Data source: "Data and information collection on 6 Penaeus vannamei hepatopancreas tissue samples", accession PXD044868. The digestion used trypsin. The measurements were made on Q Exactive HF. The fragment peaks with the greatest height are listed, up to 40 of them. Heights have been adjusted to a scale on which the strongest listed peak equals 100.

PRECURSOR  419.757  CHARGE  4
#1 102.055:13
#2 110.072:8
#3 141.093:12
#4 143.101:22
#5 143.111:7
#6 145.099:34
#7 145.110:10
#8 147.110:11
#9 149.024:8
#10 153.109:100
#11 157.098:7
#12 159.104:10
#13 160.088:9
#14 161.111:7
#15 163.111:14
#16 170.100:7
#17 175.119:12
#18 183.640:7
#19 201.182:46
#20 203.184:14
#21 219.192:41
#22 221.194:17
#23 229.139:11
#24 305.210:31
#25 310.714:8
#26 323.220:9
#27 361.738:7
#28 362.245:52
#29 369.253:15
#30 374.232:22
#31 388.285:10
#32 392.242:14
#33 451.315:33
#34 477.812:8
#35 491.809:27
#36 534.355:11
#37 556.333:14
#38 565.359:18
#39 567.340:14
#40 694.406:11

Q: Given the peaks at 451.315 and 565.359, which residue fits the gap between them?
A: Measured gap 114.044 versus residue mass 114.043: a match to asparagine (N).

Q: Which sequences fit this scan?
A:
* [iTRAQ8plex]-STGK[iTRAQ8plex]ENK[iTRAQ8plex] (confidence 98%)

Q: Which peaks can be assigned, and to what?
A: 451.315 (y1) | 565.359 (y2) | 694.406 (y3) | 392.242 (b1) | 491.809 (b4++) | 556.333 (b5++) | 102.055 (immonium E) | 305.210 (cleaved tag)

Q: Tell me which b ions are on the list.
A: b1, b4 and b5.

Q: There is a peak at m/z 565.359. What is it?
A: Ion: y2. m/z: 565.359. Corresponds to the last 2 residues (NK), charge 1+.